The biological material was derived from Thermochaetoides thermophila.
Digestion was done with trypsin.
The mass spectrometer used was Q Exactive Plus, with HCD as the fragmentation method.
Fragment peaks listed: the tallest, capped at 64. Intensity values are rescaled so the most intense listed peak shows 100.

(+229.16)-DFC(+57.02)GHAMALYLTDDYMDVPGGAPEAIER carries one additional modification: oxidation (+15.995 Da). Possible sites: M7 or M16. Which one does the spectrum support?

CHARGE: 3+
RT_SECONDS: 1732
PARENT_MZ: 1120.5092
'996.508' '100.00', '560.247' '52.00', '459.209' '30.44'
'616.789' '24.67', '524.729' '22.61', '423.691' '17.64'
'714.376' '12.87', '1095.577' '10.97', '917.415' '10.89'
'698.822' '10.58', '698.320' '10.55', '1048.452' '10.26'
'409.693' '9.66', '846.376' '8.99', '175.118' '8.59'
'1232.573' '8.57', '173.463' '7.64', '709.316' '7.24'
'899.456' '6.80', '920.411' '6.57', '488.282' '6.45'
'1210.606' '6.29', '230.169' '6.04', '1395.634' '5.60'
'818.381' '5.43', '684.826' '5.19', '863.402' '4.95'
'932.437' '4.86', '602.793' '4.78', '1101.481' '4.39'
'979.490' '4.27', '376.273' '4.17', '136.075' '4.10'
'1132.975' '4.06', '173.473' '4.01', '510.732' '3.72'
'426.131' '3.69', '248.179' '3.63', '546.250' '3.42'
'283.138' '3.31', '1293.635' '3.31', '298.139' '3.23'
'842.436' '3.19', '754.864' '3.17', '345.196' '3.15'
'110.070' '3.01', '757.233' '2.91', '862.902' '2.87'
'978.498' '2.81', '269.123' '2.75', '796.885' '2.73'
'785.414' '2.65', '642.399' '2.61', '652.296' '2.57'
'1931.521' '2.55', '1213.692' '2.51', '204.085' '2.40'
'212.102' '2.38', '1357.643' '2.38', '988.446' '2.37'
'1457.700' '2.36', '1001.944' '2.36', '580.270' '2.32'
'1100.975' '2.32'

So it is M16: (+229.16)-DFC(+57.02)GHAMALYLTDDYM(+15.99)DVPGGAPEAIER. The assignment to M16 agrees with b7++ at 524.729, b8++ at 560.247 and b9++ at 616.789, while the assignment to M7 does not.

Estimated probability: 0.99
Fragment annotation: [(996.508, "y10"), (560.247, "b8++"), (459.209, "b6++"), (616.789, "b9++"), (524.729, "b7++"), (423.691, "b5++"), (714.376, "y6"), (1095.577, "y11"), (917.415, "b6"), (698.822, "b10++ M+1"), (698.320, "b10++"), (1048.452, "b7"), (846.376, "b5"), (175.118, "y1"), (1232.573, "b9"), (709.316, "b4"), (899.456, "y9"), (920.411, "b14++"), (488.282, "y4"), (1210.606, "y12"), (230.169, "tag ion"), (1395.634, "b10"), (818.381, "a5"), (863.402, "b13++ M+1"), (1101.481, "b8-H2O"), (979.490, "y10-NH3"), (136.075, "Imm-Y"), (1132.975, "b17++"), (426.131, "int(DYM(+15.99))"), (283.138, "int(PGGA)"), (1293.635, "y13-CH4SO"), (298.139, "int(APE)"), (842.436, "y8"), (754.864, "b11++"), (345.196, "b1"), (110.070, "Imm-H"), (862.902, "b13++"), (978.498, "y10-H2O"), (785.414, "y7"), (652.296, "b3"), (212.102, "int(PGG)"), (1357.643, "y13"), (1001.944, "b15++")]